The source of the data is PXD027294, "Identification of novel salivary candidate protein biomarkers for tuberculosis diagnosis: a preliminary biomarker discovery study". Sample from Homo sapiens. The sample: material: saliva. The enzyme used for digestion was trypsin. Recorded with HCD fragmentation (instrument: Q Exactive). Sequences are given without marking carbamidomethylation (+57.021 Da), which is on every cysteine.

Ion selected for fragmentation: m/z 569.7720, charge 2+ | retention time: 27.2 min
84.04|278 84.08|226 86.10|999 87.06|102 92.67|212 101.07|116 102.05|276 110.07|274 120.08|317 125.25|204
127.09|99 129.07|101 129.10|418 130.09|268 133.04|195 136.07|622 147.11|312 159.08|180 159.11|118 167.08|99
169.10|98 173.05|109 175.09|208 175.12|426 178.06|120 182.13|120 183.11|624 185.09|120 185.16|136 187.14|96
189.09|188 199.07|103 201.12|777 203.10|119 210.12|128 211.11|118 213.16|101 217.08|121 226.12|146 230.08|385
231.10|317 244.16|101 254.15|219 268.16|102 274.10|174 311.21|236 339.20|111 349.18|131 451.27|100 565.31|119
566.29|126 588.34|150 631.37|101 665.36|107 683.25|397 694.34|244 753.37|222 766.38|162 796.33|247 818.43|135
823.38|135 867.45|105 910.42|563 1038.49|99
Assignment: EVSEENYIR
Est. probability: 0.99
Protein: Transcobalamin-1 (TCN1, P20061) | Specificity: one end was not made by the enzyme | Order not fixed by the main ion series: E1-V2, Y7-I8
Ion assignments: 84.04 (imm. E-H2O), 86.10 (imm. L/I), 87.06 (imm. N), 102.05 (a(1)), 136.07 (imm. Y), 175.12 (y(1)), 201.12 (a(2)), 211.11 (b(2)-H2O), 451.27 (y(3)), 565.31 (y(4)), 694.34 (y(5)), 823.38 (y(6)), 910.42 (y(7))